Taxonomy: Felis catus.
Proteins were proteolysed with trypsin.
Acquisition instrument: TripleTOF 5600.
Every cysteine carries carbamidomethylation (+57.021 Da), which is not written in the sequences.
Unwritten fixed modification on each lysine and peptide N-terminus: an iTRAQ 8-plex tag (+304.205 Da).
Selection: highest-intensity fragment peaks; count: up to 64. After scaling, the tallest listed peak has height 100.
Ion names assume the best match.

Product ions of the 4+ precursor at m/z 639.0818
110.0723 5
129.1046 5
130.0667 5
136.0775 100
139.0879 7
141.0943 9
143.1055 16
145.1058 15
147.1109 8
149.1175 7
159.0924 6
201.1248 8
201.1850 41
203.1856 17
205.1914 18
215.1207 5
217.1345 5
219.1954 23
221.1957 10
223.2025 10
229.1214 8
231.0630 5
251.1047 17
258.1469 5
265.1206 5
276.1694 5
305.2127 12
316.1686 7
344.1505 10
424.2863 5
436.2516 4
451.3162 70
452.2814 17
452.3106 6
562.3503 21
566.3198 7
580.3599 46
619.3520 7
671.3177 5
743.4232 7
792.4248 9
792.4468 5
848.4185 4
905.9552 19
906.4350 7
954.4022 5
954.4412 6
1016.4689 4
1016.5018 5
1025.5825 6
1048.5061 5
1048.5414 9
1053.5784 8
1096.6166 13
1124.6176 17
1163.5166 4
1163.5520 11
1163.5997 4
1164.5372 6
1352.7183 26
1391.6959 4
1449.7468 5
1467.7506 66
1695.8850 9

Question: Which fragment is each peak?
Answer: 136.0775 -> immonium Y; 231.0630 -> int. DD; 305.2127 -> tag ion; 424.2863 -> a(1); 451.3162 -> y(1); 452.2814 -> b(1); 562.3503 -> y(2)-H2O; 580.3599 -> y(2); 619.3520 -> b(8)++; 743.4232 -> y(3); 792.4248 -> b(4)-NH3; 905.9552 -> b(13)++; 1025.5825 -> a(6); 1053.5784 -> b(6); 1096.6166 -> a(7); 1124.6176 -> b(7); 1352.7183 -> b(9); 1449.7468 -> b(10)-H2O; 1467.7506 -> b(10)

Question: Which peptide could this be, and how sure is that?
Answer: FSNRPFALDDLDDYEK (firm)

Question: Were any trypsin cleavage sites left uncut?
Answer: Zero missed sites.

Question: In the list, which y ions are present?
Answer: y1, y2 and y3.

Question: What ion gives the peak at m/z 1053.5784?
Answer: The signal at m/z 1053.5784 corresponds to b(6), namely the first 6 residues (FSNRPF), charge 1+.